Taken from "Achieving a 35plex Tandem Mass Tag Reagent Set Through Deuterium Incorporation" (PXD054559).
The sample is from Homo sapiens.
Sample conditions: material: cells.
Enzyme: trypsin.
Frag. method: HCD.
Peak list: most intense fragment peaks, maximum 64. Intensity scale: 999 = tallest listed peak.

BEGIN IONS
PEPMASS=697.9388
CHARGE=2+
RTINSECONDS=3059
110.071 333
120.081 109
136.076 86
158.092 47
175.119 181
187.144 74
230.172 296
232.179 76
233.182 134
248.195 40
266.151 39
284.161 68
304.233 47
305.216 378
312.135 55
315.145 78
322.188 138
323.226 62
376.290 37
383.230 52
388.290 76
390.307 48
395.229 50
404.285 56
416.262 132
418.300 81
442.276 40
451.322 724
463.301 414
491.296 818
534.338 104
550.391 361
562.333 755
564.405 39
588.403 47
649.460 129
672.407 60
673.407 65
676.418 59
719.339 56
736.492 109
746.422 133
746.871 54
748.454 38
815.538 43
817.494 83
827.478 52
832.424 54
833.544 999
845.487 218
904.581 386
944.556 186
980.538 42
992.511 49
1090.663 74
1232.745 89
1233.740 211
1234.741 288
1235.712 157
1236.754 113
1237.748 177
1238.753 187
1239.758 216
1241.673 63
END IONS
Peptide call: [+304.2071]-WAPSVVK[+304.2071] (prob. 99%)
Mods: a TMTpro tag on the N-terminus and a TMTpro tag on K7
Formula: C54[13C]14H109N11[15N]4O15
Calculated mass: 1393.8579 Da
Bond coverage: 6 of 6
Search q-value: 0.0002
Order taken from the database: none
Peak labels: 451.322 [y1+] | 550.391 [y2+] | 649.460 [y3+] | 736.492 [y4+] | 833.544 [y5+] | 904.581 [y6+] | 491.296 [b1+] | 562.333 [b2+] | 746.422 [b4+] | 845.487 [b5+] | 944.556 [b6+] | 815.538 [y5-H2O+] | 827.478 [b5-H2O+] | 463.301 [a1+] | 534.338 [a2+] | 817.494 [a5+] | 266.151 [internal PSV-H2O] | 284.161 [internal PSV] | 383.230 [internal PSVV] | 305.216 [cleaved tag]